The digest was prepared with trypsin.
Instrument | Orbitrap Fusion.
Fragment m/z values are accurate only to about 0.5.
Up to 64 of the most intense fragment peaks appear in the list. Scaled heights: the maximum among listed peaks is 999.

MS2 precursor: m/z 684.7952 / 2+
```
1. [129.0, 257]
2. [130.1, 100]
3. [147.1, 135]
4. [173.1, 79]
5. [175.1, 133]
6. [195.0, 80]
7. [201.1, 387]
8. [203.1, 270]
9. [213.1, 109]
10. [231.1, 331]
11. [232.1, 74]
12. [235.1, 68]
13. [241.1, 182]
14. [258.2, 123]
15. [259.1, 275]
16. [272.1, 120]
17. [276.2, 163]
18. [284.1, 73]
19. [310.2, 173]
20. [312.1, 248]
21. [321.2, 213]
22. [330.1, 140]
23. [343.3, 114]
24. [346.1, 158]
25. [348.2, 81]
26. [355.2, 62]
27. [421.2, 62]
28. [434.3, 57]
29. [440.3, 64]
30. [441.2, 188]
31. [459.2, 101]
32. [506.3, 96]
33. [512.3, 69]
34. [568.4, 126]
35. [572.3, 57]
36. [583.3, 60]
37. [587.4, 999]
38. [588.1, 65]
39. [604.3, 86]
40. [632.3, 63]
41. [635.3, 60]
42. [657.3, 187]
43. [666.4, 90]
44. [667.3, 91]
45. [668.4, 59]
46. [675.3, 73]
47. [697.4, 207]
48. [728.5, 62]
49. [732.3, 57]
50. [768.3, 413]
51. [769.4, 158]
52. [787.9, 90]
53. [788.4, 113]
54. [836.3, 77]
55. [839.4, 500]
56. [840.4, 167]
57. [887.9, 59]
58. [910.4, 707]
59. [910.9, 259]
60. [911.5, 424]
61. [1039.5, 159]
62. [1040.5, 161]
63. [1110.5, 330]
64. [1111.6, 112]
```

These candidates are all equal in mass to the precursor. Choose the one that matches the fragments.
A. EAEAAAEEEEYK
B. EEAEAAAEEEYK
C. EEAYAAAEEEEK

Choose B, EEAEAAAEEEYK.

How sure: 99%
Interpreted peaks:
y1+	147.1
y2+	310.2
y4+	568.4
y5+	697.4
y6+	768.3
y7+	839.4
y8+	910.4
y9+	1039.5
y10+	1110.5
b2+	259.1
b3+	330.1
b4+	459.2
y1-H2O+	129.0
y3-H2O+	421.2
b2-H2O+	241.1
b3-H2O+	312.1
b4-H2O+	441.2
b5-H2O+	512.3
b6-H2O+	583.3
a2+	231.1
y6+ iso1	769.4
y7+ iso1	840.4
y10+ iso1	1111.6